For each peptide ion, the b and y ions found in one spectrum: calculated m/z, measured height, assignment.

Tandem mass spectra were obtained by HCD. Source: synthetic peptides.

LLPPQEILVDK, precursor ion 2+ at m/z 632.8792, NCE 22
147.113 1 y1
227.175 4 b2
262.140 1 y2
324.228 1 b3
361.208 1 y3
471.269 1 y8(2+)
519.795 100 y9(2+)
576.337 1 y10(2+)
678.382 1 b6
716.419 1 y6
844.477 1 y7
941.530 2 y8
1038.583 9 y9

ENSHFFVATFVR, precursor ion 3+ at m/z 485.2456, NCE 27
175.119 12 y1
211.132 5 y3(2+)
261.655 8 y4(2+)
274.187 17 y2
297.174 2 y5(2+)
381.664 2 b6(2+)
421.256 49 y3
431.198 2 b7(2+)
468.184 5 b4
522.303 85 y4
562.306 3 y9(2+)
593.341 100 y5
605.822 1 y10(2+)
615.252 11 b5
662.844 3 y11(2+)
692.409 16 y6
762.321 22 b6
839.477 4 y7
861.389 10 b7
932.426 3 b8
986.546 4 y8

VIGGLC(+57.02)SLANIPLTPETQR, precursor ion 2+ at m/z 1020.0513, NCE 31
175.119 3 y1
213.160 2 b2
270.181 1 b3
303.178 1 y2
327.203 6 b4
404.225 3 y3
440.287 3 b5
533.268 1 y4
600.317 2 b6
630.321 30 y5
687.349 4 b7
731.368 8 y6
800.433 3 b8
844.452 2 y7
871.471 3 b9
913.975 1 y17(2+)
941.505 100 y8
985.514 6 b10
1054.589 10 y9
1098.598 9 b11
1168.632 17 y10
1239.669 21 y11
1352.753 5 y12
1439.785 8 y13
1599.816 7 y14
1826.943 1 y17

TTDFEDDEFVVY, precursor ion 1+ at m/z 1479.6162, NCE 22
594.241 3 b5
709.268 3 b6
824.294 8 b7
953.337 25 b8
1100.406 50 b9
1199.474 100 b10
1298.542 60 b11

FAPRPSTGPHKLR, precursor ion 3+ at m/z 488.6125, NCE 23
175.119 3 y1
219.113 21 b2
277.182 1 y4(2+)
288.203 3 y2
325.708 11 y5(2+)
354.219 6 y6(2+)
404.743 1 y7(2+)
407.714 2 b8(2+)
416.298 6 y3
472.267 1 b4
496.785 4 y9(2+)
524.770 5 b10(2+)
553.357 4 y4
574.836 1 y10(2+)
588.817 5 b11(2+)
623.362 100 y11(2+)
645.359 3 b12(2+)
650.410 1 y5
658.881 10 y12(2+)
757.399 2 b7
814.421 5 b8

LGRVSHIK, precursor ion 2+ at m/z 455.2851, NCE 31
147.113 40 y1
171.113 1 b2
260.197 19 y2
325.690 45 b6(2+)
327.214 4 b3
382.232 8 b7(2+)
397.256 2 y3
398.743 1 y7(2+)
426.282 2 b4
484.288 2 y4
513.314 6 b5
583.356 1 y5
650.373 100 b6
763.457 24 b7
796.479 2 y7

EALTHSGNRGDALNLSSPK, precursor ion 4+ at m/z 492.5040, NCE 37
147.113 32 y1
201.087 3 b2
244.166 100 y2
314.171 2 b3
331.198 38 y3
418.230 40 y4
512.252 12 b10(2+)
517.262 3 b15(3+)
518.266 4 y15(3+)
531.314 19 y5
546.273 5 b16(3+)
569.765 6 b11(2+)
575.283 2 b17(3+)
605.284 8 b12(2+)
639.310 7 b6
645.357 16 y6
664.849 2 y13(2+)
708.365 17 y14(2+)
776.895 5 y15(2+)
818.906 3 b16(2+)
827.419 4 y16(2+)